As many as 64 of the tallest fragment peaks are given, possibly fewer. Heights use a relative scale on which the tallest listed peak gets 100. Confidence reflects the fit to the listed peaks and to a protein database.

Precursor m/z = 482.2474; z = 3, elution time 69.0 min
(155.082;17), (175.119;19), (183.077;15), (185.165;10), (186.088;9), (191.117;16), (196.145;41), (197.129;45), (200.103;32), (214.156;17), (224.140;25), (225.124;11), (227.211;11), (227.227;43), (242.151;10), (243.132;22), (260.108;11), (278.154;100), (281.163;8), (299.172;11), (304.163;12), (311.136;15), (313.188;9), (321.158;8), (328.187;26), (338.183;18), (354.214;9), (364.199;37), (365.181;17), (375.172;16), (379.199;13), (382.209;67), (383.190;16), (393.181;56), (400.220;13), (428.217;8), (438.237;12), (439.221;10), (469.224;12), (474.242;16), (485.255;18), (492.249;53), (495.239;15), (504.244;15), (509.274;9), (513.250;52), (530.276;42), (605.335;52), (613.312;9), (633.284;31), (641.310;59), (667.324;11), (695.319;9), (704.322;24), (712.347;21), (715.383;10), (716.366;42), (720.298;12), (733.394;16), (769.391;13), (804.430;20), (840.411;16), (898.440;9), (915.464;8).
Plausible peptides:
  QIGT(-18.01)MQAQLVDMK - fairly high, 90%
Calculated monoisotopic mass: 1443.7214 Da
Protein: Myosin-9 isoform X1 (myh9b, A0AC58J082)
Position in protein: 1361-1373
Species: Danio rerio
Residues whose order the peaks leave open: Q1-I2, M12-K13
Matched peaks: 278.154 -> y_2 +MK; 393.181 -> y_3 +D; 492.249 -> y_4 +V; 605.335 -> y_5 +L; 733.394 -> y_6 +Q; 804.430 -> y_7 +A; 242.151 -> b_2 +QI; 299.172 -> b_3 +G; 382.209 -> b_4 +T(-18.01); 513.250 -> b_5 +M; 641.310 -> b_6 +Q; 712.347 -> b_7 +A; 840.411 -> b_8 +Q; 375.172 -> y_3-H2O; 474.242 -> y_4-H2O; 715.383 -> y_6-H2O; 716.366 -> y_6-NH3; 915.464 -> y_8-NH3; 224.140 -> b_2-H2O; 225.124 -> b_2-NH3; 281.163 -> b_3-H2O; 364.199 -> b_4-H2O; 365.181 -> b_4-NH3; 495.239 -> b_5-H2O; 695.319 -> b_7-NH3; 214.156 -> a_2; 354.214 -> a_4; 485.255 -> a_5; 613.312 -> a_6; 200.103 -> internal QA; 260.108 -> internal MQ; 313.188 -> internal AQL; 328.187 -> internal LVD

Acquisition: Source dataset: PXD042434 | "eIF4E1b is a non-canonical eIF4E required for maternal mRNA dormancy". The sample analysed here came from Danio rerio. Digestion protease: trypsin. The data were collected using HCD fragmentation.